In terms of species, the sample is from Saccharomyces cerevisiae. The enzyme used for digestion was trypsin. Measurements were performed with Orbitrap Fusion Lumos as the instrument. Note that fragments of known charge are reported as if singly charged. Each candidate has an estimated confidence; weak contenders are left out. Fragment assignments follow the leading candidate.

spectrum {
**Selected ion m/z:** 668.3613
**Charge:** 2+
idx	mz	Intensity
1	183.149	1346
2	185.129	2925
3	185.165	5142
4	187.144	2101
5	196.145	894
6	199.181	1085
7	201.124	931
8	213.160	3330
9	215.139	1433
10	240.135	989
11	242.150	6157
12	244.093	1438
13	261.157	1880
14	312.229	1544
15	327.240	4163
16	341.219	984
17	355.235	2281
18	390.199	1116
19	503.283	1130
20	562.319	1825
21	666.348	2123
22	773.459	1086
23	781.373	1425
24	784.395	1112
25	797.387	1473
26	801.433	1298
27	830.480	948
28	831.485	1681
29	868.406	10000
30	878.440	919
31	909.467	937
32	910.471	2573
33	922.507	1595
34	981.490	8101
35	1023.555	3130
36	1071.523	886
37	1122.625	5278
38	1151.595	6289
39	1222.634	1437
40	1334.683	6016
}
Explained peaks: 261.157 = y2 +NK, 390.199 = y3 +E, 503.283 = y4 +L, 666.348 = y5 +Y, 781.373 = y6 +D, 868.406 = y7 +S, 981.490 = y8 +I, 1151.595 = y10 +GL, 1222.634 = y11 +A, 185.129 = b2 +LA, 242.150 = b3 +G, 355.235 = b4 +L, 327.240 = a4, 201.124 = int(IS), 244.093 = int(EN)
Candidates:
1) LAGLISDYLENK | 0.99
PTMs: none | Formula: C60H98N14O20 | Theoretical neutral mass: 1334.7082 Da | Precursor mass error: -0.1 ppm | Intensity explained: 51% | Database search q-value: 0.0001 | Source protein: Regulator of drug sensitivity 1 (RDS1, P25611) | Species: Saccharomyces cerevisiae | Order taken from the database: N11-K12